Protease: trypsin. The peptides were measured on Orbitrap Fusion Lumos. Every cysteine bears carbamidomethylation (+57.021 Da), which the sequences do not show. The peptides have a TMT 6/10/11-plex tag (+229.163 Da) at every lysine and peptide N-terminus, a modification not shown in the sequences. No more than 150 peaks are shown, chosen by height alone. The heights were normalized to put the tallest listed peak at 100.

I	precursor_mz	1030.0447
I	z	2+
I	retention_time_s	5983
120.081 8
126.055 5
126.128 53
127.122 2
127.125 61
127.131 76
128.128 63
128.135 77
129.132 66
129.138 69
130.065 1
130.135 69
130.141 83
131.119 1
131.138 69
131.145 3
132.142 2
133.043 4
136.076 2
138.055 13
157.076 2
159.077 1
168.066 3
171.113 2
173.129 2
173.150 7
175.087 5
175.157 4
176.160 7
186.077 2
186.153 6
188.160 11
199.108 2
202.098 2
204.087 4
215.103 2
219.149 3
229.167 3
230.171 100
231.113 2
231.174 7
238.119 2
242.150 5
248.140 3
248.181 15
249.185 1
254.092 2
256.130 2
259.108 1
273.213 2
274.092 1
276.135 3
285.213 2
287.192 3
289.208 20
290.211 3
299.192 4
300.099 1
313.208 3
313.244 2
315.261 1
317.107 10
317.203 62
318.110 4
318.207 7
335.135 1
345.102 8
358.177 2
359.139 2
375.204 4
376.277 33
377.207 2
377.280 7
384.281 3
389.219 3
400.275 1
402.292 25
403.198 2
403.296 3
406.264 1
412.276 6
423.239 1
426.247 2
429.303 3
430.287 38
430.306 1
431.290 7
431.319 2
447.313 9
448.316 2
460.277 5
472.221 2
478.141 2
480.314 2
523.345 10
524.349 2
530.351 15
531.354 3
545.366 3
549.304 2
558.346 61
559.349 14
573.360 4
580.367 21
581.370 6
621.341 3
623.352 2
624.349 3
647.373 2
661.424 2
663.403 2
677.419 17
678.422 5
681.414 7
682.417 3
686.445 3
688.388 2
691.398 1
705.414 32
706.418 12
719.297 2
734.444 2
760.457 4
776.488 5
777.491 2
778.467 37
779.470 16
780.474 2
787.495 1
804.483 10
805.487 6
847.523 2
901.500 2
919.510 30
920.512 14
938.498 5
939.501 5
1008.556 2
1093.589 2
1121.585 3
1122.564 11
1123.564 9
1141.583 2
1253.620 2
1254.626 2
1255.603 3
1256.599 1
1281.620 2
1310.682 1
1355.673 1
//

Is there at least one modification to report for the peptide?
Yes, it has oxidation on W7.

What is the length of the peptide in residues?
It has 13 residues.

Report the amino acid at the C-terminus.
Lysine (K).

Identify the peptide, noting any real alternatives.
SIQFVDW(ox)CPTGFK, probability 90%

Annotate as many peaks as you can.
120.081: Imm-F, 126.128: reporter ion, 127.122: reporter ion, 127.125: reporter ion, 127.131: reporter ion, 128.128: reporter ion, 128.135: reporter ion, 129.132: reporter ion, 129.138: reporter ion, 130.135: reporter ion, 130.141: reporter ion, 131.138: reporter ion, 131.145: reporter ion, 132.142: reporter ion isotope, 133.043: Imm-C(cam), 159.077: internal TG, 171.113: internal PT-CO, 199.108: internal PT, 215.103: internal VD, 230.171: cleaved tag, 231.174: cleaved tag isotope, 238.119: internal PTG-H2O, 242.150: internal IQ, 248.140: internal QF-CO, 256.130: internal PTG, 276.135: internal QF, 289.208: a1, 290.211: a1 isotope, 317.203: b1, 318.110: internal DW(ox), 318.207: b1 isotope, 359.139: internal CPT, 375.204: internal QFV, 376.277: y1, 377.280: y1 isotope, 389.219: internal IQF, 402.292: a2, 403.198: internal PTGF, 403.296: a2 isotope, 412.276: b2-H2O, 430.287: b2, 431.290: b2 isotope, 478.141: internal DW(ox)C, 523.345: y2, 524.349: y2 isotope, 530.351: a3, 531.354: a3 isotope, 558.346: b3, 559.349: b3 isotope, 580.367: y3, 581.370: y3 isotope, 663.403: y4-H2O, 677.419: a4, 678.422: a4 isotope, 681.414: y4, 682.417: y4 isotope, 688.388: b4-NH3, 705.414: b4, 706.418: b4 isotope, 760.457: y5-H2O, 776.488: a5, 777.491: a5 isotope, 778.467: y5, 779.470: y5 isotope, 780.474: y5 2nd isotope, 804.483: b5, 805.487: b5 isotope, 901.500: b6-H2O, 919.510: b6, 920.512: b6 isotope, 938.498: y6, 939.501: y6 isotope, 1093.589: a7, 1121.585: b7, 1122.564: y7-H2O, 1123.564: y7-H2O isotope, 1253.620: a8, 1254.626: a8 isotope, 1255.603: y8, 1256.599: y8 isotope, 1281.620: b8

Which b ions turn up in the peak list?
b1, b2, b3, b4, b5, b6, b7 and b8.

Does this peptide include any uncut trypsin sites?
It has none.

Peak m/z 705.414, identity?
Peak at m/z 705.414, assigned b4: the first 4 residues (SIQF), charge 1+.